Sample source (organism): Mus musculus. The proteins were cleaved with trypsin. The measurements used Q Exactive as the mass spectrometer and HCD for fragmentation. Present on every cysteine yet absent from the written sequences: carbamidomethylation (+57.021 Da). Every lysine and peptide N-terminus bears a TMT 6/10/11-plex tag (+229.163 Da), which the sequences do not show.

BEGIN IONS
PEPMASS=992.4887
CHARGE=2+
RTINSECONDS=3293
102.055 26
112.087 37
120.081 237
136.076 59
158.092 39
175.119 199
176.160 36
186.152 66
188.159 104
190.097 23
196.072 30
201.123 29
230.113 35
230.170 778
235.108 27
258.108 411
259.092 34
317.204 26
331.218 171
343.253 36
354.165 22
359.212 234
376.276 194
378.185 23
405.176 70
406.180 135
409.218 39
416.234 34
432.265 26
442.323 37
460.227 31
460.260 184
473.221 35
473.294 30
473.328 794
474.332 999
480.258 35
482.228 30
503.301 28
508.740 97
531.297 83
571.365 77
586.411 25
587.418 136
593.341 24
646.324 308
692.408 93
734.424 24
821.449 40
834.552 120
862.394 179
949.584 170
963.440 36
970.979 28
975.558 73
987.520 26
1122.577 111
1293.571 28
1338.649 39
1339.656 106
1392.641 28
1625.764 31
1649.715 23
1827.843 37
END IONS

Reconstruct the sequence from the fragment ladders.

Given a precursor m/z of 992.4887 and a charge of 2+, the neutral mass equals 1982.963 Da.

y fragments, read from the C-terminus, starting with one water and one proton (19.018):
y1 175.119: +156.101 = R
y3 409.218: +234.099 = a gap that fits A + Y, or F + S, or H + P (order open)
y4 480.258: +71.040 = A
y5 593.341: +113.083 = L/I
y6 692.408: +99.067 = V
y7 821.449: +129.041 = a mass that would fit E
y ion 1122.577: +301.128 = a gap (residues unknown)
y ion 1338.649: +216.072 = a gap that fits D + T, or E + S (order open)
y ion 1625.764: +287.115 = a gap that fits T + W (order open)
Last y ion to MH+: 358.21 = E with the terminal +229.16

In the b series, reading runs from the N-terminus and begins at a proton (1.007):
b1 359.212: +358.205 = E with the terminal +229.16
b2 460.260: +101.048 = T
b3 531.297: +71.037 = A
b4 646.324: +115.027 = D
b6 862.394: +216.070 = a gap that fits D + T, or E + S (order open)
b7 963.440: +101.046 = T

The complement of y 821.449 lies 200.09 from b 963.440: a gap that fits A + E (order open)

Reading, N- to C-terminus: ETAD[216.070]T[200.09][129.041]VLA[234.099]R (unresolved stretches are given as masses). Read L as L or I.

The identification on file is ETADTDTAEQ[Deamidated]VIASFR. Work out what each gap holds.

216.070: TD, 216.075 by calculation
200.09: AE, 200.080 by calculation
129.041: Q[Deamidated], 129.043 by calculation
234.099: SF, 234.100 by calculation
Whole peptide: calculated 1982.964 Da, measured 1982.963.

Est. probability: 99%
Ion assignments:
175.119: y1
409.218: y3
480.258: y4
593.341: y5
692.408: y6
821.449: y7
1122.577: y10
1338.649: y12
1625.764: y15
359.212: b1
460.260: b2
531.297: b3
646.324: b4
862.394: b6
963.440: b7
158.092: y1-NH3
331.218: a1
432.265: a2
503.301: a3
102.055: immonium E
112.087: immonium R-NH3
120.081: immonium F
230.170: tag ion